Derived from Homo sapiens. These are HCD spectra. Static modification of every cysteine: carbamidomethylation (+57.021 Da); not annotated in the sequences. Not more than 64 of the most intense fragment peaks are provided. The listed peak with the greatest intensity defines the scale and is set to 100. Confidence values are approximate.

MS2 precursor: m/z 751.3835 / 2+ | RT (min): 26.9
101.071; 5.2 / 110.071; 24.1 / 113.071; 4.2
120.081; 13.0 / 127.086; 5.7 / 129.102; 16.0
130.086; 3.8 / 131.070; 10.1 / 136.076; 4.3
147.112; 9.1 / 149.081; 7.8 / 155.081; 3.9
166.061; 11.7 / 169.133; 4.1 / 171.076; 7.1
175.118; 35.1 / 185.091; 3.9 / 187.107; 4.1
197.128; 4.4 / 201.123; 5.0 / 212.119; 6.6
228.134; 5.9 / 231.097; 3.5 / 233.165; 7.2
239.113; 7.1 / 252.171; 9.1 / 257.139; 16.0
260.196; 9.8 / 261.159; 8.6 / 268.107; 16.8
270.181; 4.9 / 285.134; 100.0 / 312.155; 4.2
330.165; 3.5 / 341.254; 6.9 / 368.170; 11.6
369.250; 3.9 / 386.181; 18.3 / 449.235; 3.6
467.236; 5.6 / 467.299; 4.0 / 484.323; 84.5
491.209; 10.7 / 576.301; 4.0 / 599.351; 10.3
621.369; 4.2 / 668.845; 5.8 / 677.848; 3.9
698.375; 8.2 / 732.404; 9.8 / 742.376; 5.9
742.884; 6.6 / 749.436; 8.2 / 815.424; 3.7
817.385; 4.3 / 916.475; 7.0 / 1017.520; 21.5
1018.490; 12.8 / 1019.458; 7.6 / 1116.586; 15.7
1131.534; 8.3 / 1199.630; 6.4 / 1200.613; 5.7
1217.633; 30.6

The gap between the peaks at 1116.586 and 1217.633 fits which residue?
Gap of 101.047 observed, consistent with residue mass 101.048 for threonine (T).

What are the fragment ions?
- 175.118: y1+
- 484.323: y4+
- 599.351: y5+
- 815.424: y7+
- 916.475: y8+
- 1017.520: y9+
- 1116.586: y10+
- 1217.633: y11+
- 677.848: y12++
- 285.134: b2+
- 386.181: b3+
- 467.299: y4-NH3+
- 1199.630: y11-H2O+
- 1200.613: y11-NH3+
- 668.845: y12-H2O++
- 368.170: b3-H2O+
- 467.236: b4-H2O+
- 257.139: a2+
- 742.376: p-H2O++
- 169.133: int PV-CO
- 197.128: int PV
- 201.123: int TV
- 239.113: int HT
- 312.155: int DPV
- 110.071: immonium H
- 120.081: immonium F
- 742.884: p-H2O++ isotope

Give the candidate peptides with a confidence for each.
{"FHTVTTTDDPVIR": "very strong, 99%"}